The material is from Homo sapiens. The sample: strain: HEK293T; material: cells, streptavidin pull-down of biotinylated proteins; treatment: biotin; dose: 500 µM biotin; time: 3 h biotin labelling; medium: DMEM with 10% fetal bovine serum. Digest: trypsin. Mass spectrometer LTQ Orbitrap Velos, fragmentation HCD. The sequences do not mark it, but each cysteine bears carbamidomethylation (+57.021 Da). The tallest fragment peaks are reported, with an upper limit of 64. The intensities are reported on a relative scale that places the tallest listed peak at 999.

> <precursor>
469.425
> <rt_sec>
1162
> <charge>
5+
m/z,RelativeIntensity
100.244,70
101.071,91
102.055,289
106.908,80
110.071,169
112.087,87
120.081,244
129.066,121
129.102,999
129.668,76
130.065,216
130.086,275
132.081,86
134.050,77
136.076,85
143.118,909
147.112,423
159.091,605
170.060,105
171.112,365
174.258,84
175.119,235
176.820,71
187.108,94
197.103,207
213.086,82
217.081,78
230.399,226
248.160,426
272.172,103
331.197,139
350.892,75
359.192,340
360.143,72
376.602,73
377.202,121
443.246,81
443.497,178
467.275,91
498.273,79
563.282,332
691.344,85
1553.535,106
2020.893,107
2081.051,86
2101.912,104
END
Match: AVQNSSRHDGKEVDEGAWETK, 0.90
PTMs: none
Chemical formula: C97H151N31O37
Calculated mass: 2342.0887 Da
Explained intensity: 62%
Cleavages seen: 6 of 20
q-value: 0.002
From protein: Protein LYRIC (MTDH, Q86UE4)
Protein positions: 175-195
Protein's organism: Homo sapiens
Measured neutral mass: 2342.089 Da
Assigned peaks:
101.071  immonium Q
102.055  immonium E
110.071  immonium H
112.087  immonium R-17
129.066  GA internal
129.102  y1-18
130.086  y1-17
143.118  a2
147.112  y1
159.091  immonium W
171.112  b2
248.160  y2
359.192  y3-18
377.202  y3
563.282  y4
691.344  y6